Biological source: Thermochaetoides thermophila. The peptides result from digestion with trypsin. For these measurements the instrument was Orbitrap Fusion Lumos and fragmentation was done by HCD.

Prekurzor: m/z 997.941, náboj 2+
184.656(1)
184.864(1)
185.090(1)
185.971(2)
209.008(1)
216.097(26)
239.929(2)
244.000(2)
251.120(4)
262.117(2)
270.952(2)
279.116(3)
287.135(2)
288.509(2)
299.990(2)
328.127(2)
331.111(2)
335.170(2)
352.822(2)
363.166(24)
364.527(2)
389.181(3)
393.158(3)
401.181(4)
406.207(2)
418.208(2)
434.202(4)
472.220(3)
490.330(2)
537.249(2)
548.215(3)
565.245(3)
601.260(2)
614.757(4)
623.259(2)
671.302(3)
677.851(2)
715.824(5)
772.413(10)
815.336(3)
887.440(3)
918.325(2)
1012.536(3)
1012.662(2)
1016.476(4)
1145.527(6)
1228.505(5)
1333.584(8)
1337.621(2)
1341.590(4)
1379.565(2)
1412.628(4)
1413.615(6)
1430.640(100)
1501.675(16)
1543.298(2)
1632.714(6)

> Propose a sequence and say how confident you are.
TNFMAPGMEEDRPMGQIA [confident, 99%]

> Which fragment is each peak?
216.097 b2 | 251.120 int(FM-28) | 262.117 int(NF) | 279.116 int(FM) | 335.170 a3 | 363.166 b3 | 393.158 int(NFM) | 537.249 a5 | 548.215 b5-17 | 565.245 b5 | 715.824 y13^2 | 772.413 y7 | 887.440 y8 | 1016.476 y9 | 1145.527 y10 | 1333.584 y12 | 1379.565 b12 | 1412.628 y13-18 | 1413.615 y13-17 | 1430.640 y13 | 1501.675 y14 | 1632.714 y15

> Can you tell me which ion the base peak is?
It is y13 at m/z 1430.640: the last 13 residues (PGMEEDRPMGQIA), charge 1+.

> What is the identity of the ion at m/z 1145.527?
The ion y10 accounts for m/z 1145.527: the last 10 residues (EEDRPMGQIA), charge 1+.

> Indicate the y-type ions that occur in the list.
y7, y8, y9, y10, y12, y13, y14 and y15.

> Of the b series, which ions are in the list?
b2, b3, b5 and b12.